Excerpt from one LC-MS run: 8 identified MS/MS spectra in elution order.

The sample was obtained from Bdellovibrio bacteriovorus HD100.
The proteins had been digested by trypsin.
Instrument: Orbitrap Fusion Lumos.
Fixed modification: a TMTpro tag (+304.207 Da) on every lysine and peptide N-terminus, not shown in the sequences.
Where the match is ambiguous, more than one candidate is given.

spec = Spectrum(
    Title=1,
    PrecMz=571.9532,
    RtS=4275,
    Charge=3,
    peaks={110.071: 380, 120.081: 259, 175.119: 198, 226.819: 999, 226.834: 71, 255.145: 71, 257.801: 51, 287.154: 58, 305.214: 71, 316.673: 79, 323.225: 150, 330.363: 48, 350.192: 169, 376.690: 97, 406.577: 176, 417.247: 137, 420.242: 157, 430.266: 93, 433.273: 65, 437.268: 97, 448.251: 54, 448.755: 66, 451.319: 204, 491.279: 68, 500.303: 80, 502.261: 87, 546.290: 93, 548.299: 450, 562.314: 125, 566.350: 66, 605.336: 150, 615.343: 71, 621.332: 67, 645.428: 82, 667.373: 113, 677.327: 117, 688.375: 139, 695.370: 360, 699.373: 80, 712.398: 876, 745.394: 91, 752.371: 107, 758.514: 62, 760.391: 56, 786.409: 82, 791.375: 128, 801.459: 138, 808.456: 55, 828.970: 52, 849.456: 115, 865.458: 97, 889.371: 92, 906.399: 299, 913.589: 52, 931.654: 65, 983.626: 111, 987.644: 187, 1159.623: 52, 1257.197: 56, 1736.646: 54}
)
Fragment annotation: 120.081: F immonium, 175.119: y1, 305.214: cleaved tag, 417.247: y3, 420.242: b1, 546.290: y4, 548.299: b2, 667.373: a3, 677.327: y5, 695.370: b3, 791.375: y6, 808.456: b4, 889.371: y7-NH3, 906.399: y7
Leading candidate: DQFLDNMELER
Probability correct: 0.99
Alternative assignments: -
Chemical formula: C67[13C]7H117N17[15N]2O25S
Intensity explained: 29%
Bond coverage: 9 of 10
Source protein: Elongation factor 4 (lepA, P60930)
Protein positions: 40-50
Probable co-eluting peptide: WNM[Oxidation]LHPLETPR [z=3] - 502.261: y4, 605.336: b2, 615.343: y5, 712.398: y6, 752.371: b3, 849.456: y7, 865.458: b4

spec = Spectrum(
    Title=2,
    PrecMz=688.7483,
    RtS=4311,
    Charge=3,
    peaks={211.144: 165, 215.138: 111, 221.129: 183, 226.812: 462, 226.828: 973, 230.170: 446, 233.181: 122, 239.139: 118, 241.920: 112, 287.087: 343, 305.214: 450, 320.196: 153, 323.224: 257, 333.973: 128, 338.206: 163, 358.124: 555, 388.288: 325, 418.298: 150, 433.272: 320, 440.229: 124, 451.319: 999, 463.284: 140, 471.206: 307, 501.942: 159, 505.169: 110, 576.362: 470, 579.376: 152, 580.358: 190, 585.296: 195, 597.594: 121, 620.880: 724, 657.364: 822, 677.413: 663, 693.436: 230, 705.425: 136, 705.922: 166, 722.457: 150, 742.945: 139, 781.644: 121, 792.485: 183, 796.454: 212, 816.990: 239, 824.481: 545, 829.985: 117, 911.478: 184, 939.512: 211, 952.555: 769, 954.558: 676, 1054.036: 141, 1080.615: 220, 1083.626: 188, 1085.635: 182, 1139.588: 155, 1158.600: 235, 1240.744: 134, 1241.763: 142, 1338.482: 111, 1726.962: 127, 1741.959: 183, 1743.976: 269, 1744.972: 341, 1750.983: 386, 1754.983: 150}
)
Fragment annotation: 305.214: cleaved tag, 433.272: b1, 451.319: y1, 580.358: y2, 620.880: b5++, 677.413: y3, 693.436: b3, 742.945: b7++, 824.481: y4, 939.512: y5, 1240.744: b5
Leading candidate: QFLKDFPEK
Probability correct: 0.99
Alternative assignments: -
Chemical formula: C79[13C]21H157N15[15N]6O24
Intensity explained: 26%
Bond coverage: 7 of 8
Source protein: D-ribose periplasmic binding protein (rbsB, Q6MLD7)
Protein positions: 222-230

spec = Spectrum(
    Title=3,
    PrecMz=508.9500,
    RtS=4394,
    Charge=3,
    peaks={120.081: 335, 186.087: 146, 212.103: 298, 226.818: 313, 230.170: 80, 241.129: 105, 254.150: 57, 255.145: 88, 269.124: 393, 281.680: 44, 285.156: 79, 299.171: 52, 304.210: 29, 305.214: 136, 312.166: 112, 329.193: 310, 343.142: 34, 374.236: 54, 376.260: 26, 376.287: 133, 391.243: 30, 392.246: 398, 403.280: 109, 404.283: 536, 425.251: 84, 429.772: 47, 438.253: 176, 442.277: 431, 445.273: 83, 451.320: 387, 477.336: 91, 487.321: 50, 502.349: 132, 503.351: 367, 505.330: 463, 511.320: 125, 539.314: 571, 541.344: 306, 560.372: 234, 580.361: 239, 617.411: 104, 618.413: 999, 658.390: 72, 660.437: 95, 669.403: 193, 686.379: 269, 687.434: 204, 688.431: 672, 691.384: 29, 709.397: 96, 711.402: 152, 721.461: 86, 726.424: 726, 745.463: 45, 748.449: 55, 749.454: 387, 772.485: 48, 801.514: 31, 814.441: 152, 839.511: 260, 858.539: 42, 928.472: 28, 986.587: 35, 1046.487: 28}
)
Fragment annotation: 120.081: F immonium, 281.680: y2-H2O++, 305.214: cleaved tag, 392.246: b1, 451.320: y1, 511.320: a2, 539.314: b2, 580.361: y2, 658.390: a3, 686.379: b3, 711.402: y3, 814.441: b4
Leading candidate: SFFQMEK
Probability correct: 0.99
Alternative assignments: -
Chemical formula: C58[13C]14H111N11[15N]4O18S
Intensity explained: 23%
Bond coverage: 6 of 6
Source protein: Cation transport ATPase, E1-E2 family (Bd2609, Q6MK07)
Protein positions: 318-324
Probable co-eluting peptide: VVGQLGQVLGPR [z=3] - 329.193: y3, 442.277: y4, 503.351: b2, 541.344: y5, 560.372: b3, 669.403: y6, 688.431: b4, 726.424: y7, 801.514: b5, 839.511: y8, 858.539: b6

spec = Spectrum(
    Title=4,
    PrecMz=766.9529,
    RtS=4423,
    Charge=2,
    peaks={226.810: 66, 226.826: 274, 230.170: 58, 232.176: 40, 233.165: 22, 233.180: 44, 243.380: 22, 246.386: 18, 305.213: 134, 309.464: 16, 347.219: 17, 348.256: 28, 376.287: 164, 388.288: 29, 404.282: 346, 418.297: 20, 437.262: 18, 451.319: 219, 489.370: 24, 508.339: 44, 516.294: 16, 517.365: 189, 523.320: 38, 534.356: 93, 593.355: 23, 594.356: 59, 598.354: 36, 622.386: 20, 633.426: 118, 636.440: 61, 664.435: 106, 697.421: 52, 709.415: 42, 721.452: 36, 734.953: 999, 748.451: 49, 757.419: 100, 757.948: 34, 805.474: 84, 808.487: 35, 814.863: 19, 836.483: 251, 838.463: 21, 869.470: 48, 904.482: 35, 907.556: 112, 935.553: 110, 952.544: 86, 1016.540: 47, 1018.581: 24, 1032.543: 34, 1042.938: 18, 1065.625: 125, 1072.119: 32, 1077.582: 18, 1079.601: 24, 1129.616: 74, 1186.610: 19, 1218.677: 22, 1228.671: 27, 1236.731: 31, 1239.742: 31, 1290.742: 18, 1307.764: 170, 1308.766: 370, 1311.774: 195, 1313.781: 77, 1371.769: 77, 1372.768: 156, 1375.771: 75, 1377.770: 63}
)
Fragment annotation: 305.213: cleaved tag, 376.287: a1, 404.282: b1, 451.319: y1, 489.370: a2, 517.365: b2, 534.356: y2-CH4SO, 598.354: y2, 633.426: y3-CH4SO, 636.440: a3, 664.435: b3, 697.421: y3, 721.452: b4, 734.953: prec-CH4SO++, 748.451: y4-CH4SO, 757.948: prec-H2O++, 805.474: y5-CH4SO, 808.487: a5, 836.483: b5, 869.470: y5, 907.556: a6, 935.553: b6, 952.544: y6-CH4SO, 1016.540: y6, 1018.581: b7-CH4SO, 1065.625: y7-CH4SO, 1129.616: y7
Leading candidate: VLFGDVM[Oxidation]K
Probability correct: 0.99
Alternative assignments: -
Chemical formula: C58[13C]14H119N11[15N]4O18S
Intensity explained: 59%
Bond coverage: 7 of 7
Source protein: S1 motif domain-containing protein (Bd0954, Q6MPA5)
Protein positions: 370-377
Probable co-eluting peptide: FAAYFQQGNMESNGK [z=3] - 508.339: y2, 523.320: b2, 594.356: b3, 622.386: y3, 709.415: y4, 757.419: b4, 904.482: b5, 1032.543: b6

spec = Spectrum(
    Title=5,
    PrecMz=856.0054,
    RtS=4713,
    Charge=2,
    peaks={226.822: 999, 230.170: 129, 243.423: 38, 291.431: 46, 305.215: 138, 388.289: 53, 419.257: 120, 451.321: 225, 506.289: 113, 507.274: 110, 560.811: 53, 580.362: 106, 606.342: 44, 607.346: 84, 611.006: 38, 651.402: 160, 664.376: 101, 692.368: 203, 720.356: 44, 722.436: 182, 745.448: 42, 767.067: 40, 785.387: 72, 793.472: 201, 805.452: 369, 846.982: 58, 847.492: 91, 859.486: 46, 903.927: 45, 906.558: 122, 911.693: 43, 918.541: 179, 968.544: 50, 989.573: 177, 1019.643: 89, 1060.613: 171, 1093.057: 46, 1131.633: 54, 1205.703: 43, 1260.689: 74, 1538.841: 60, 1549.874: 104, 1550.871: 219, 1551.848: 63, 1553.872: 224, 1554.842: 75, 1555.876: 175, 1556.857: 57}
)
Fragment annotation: 305.215: cleaved tag, 419.257: b1, 451.321: y1, 506.289: b2, 580.362: y2, 651.402: y3, 664.376: a3, 692.368: b3, 722.436: y4, 793.472: y5, 805.452: b4, 847.492: prec-NH3++, 906.558: y6, 918.541: b5, 989.573: b6, 1019.643: y7, 1060.613: b7, 1260.689: b9
Leading candidate: NSWLLAAAEK
Probability correct: 0.99
Alternative assignments: -
Chemical formula: C66[13C]14H129N15[15N]4O21
Intensity explained: 47%
Bond coverage: 9 of 9
Source protein: Dys protein (dys, Q6MKN9)
Protein positions: 168-177

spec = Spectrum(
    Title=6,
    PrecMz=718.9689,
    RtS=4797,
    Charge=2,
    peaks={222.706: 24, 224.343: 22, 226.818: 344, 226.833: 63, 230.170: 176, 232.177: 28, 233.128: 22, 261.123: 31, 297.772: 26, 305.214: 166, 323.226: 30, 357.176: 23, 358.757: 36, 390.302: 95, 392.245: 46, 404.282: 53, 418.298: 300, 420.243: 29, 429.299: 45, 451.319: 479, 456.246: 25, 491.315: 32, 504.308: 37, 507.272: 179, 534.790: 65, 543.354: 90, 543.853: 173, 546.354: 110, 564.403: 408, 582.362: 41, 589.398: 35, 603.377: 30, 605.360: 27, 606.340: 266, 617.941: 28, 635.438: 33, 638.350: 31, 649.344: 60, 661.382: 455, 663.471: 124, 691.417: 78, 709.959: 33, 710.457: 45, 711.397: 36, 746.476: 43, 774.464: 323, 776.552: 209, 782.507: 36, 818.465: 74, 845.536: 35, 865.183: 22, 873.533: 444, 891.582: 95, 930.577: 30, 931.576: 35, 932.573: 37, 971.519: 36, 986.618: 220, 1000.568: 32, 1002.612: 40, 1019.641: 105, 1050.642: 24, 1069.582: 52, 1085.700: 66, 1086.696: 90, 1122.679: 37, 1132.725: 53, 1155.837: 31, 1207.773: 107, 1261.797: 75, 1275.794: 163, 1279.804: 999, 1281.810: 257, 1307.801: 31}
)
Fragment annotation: 305.214: cleaved tag, 357.176: internal-QDL, 390.302: a1, 418.298: b1, 451.319: y1, 456.246: internal-QDLV, 546.354: b2, 564.403: y2, 661.382: b3, 663.471: y3, 709.959: prec-H2O++, 710.457: prec-NH3++, 746.476: a4, 774.464: b4, 776.552: y4, 845.536: a5, 873.533: b5, 891.582: y5, 986.618: b6, 1002.612: y6-NH3, 1019.641: y6
Leading candidate: LQDLVLK
Probability correct: 0.99
Alternative assignments: -
Chemical formula: C54[13C]14H119N11[15N]4O17
Intensity explained: 46%
Bond coverage: 6 of 6
Source protein: OmpR/PhoB-type domain-containing protein (Bd3743, Q6MH20)
Protein positions: 70-76
Probable co-eluting peptide: RGLILIDPPYEMK [z=3] - 582.362: y2, 711.397: y3, 971.519: y5, 1085.700: b7, 1279.804: b9

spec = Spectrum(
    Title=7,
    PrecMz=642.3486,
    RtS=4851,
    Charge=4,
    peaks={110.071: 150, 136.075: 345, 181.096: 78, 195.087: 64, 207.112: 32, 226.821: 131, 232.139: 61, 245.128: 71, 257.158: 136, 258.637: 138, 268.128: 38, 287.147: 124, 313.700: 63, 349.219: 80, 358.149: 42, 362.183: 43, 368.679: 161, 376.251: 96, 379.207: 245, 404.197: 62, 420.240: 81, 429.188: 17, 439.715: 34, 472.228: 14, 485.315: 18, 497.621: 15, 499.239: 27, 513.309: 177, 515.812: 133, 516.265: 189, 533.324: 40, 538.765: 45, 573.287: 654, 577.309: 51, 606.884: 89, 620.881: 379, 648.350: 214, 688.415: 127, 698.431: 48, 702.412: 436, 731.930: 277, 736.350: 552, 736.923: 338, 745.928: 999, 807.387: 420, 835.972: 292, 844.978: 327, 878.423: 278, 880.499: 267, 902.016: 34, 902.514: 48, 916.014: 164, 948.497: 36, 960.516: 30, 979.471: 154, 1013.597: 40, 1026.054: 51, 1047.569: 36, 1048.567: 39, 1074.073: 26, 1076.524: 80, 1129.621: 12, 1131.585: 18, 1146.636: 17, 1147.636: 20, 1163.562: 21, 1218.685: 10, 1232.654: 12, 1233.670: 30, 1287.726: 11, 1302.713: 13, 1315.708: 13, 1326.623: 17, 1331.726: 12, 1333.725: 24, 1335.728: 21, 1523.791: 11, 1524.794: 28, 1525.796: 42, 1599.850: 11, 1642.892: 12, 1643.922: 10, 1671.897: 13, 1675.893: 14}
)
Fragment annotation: 110.071: H immonium, 136.075: Y immonium, 195.087: internal-GH, 232.139: y2, 258.637: y4++, 287.147: y5++, 358.149: internal-YGH, 362.183: y3-NH3, 368.679: y6++, 379.207: y3, 404.197: y7++, 420.240: b1, 429.188: internal-AYGH, 439.715: y8++, 499.239: y4-NH3, 515.812: b6++, 516.265: y4, 533.324: b2, 538.765: y10++, 573.287: y5, 620.881: b8++, 648.350: b3, 702.412: b9++, 736.350: y6, 736.923: b10-H2O++, 745.928: b10++, 807.387: y7, 835.972: b12-H2O++, 844.978: b12++, 878.423: y8, 880.499: b13++, 916.014: b14++, 979.471: y9, 1013.597: b6-NH3, 1026.054: b16++, 1074.073: y19++, 1076.524: y10, 1163.562: y11, 1326.623: y12
Leading candidate: DLDLLRPIYSPTAAYGHFGR
Probability correct: 0.99
Alternative assignments: -
Chemical formula: C112[13C]7H181N29[15N]2O32
Intensity explained: 78%
Bond coverage: 15 of 19
Source protein: S-adenosylmethionine synthase (metK, Q6MPK2)
Protein positions: 344-363

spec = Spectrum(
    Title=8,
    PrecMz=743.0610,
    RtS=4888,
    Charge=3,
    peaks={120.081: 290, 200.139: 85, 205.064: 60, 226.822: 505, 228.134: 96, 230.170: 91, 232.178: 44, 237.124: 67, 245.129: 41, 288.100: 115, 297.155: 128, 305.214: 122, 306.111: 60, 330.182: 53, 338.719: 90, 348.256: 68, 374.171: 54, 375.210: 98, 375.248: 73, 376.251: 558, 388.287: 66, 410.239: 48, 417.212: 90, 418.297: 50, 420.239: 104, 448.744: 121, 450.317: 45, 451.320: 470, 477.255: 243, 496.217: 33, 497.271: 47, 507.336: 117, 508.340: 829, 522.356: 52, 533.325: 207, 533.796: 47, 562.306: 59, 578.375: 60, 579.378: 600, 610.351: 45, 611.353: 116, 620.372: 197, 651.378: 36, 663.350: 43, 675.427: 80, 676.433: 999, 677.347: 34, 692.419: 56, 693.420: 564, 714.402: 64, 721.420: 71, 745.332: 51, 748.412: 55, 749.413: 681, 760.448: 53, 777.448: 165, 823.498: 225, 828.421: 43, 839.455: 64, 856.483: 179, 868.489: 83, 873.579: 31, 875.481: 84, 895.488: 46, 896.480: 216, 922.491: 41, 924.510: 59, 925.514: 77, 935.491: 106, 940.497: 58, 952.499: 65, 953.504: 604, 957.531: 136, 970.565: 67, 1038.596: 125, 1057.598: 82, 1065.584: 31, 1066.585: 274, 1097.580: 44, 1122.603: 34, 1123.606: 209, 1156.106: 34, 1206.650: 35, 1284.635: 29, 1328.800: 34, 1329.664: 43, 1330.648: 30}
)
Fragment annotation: 120.081: F immonium, 205.064: internal-GM[Oxidation], 228.134: internal-GLG, 245.129: internal-PF, 288.100: internal-GM[Oxidation]T-H2O, 305.214: cleaved tag, 306.111: internal-GM[Oxidation]T, 348.256: a1, 374.171: internal-PFE, 376.251: b1, 451.320: y1, 508.340: y2, 579.378: y3, 620.372: b3, 693.420: y4, 721.420: a4, 749.413: b4, 839.455: y5-NH3, 856.483: y5, 868.489: a5, 896.480: b5, 925.514: a6, 935.491: b6-H2O, 940.497: y6-NH3, 953.504: b6, 957.531: y6, 1038.596: a7, 1066.585: b7, 1123.606: b8, 1206.650: b9-CH4SO
Leading candidate: APFEFGLGM[Oxidation]TYNAGK
Probability correct: 0.99
Alternative assignments: -
Chemical formula: C90[13C]14H157N19[15N]4O28S
Intensity explained: 56%
Bond coverage: 13 of 14
Source protein: Alginate export domain-containing protein (Bd3348, Q6MI29)
Protein positions: 140-154